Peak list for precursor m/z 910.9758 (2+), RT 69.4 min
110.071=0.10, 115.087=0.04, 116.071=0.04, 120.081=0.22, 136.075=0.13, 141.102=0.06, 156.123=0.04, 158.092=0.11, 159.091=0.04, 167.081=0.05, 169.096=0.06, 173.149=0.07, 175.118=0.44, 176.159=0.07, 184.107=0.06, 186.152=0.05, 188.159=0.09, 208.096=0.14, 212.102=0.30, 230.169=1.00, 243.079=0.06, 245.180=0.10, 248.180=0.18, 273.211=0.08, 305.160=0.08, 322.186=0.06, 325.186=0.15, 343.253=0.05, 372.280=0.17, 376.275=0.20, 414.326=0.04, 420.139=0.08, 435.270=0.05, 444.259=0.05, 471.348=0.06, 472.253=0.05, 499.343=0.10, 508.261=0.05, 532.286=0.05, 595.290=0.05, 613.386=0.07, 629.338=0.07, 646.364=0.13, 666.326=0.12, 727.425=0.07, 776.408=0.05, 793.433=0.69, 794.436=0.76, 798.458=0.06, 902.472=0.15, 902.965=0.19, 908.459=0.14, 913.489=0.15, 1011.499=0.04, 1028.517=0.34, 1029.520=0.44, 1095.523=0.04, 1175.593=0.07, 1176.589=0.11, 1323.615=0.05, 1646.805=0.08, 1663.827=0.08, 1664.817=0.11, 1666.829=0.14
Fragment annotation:
m/z 175.118: y1
m/z 322.186: y2
m/z 435.270: y3
m/z 646.364: y5
m/z 793.433: y6
m/z 908.459: y7
m/z 499.343: b2
m/z 613.386: b3
m/z 727.425: b4
m/z 798.458: b5
m/z 913.489: b6
m/z 1028.517: b7
m/z 1175.593: b8
m/z 158.092: y1-NH3
m/z 305.160: y2-NH3
m/z 532.286: y4-NH3
m/z 629.338: y5-NH3
m/z 776.408: y6-NH3
m/z 1011.499: b7-NH3
m/z 372.280: a1
m/z 471.348: a2
m/z 325.186: int PNL
m/z 472.253: int FPNL
m/z 120.081: immonium F
m/z 230.169: tag ion
Possible identities:
- [TMT6plex]-K[Acetyl]VNNADDFPNLFR - 0.90
Mods: a TMT 6/10/11-plex tag on the N-terminus and acetylation on K1 | Precursor error: -2.7 ppm | Explained intensity: 49% | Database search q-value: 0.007 | Organism: Mus musculus | Precursor neutral mass: 1819.937 Da

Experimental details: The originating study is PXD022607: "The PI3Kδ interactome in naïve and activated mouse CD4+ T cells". Organism(s): Mus musculus. Conditions of this sample: material: CD4+ T cell blasts; extract: streptavidin affinity purification; mixed: p110δ-AviTag vs control pull-down, unstimulated vs TCR-stimulated. Digestion of the proteins employed trypsin. Instrument: Q Exactive Plus, HCD.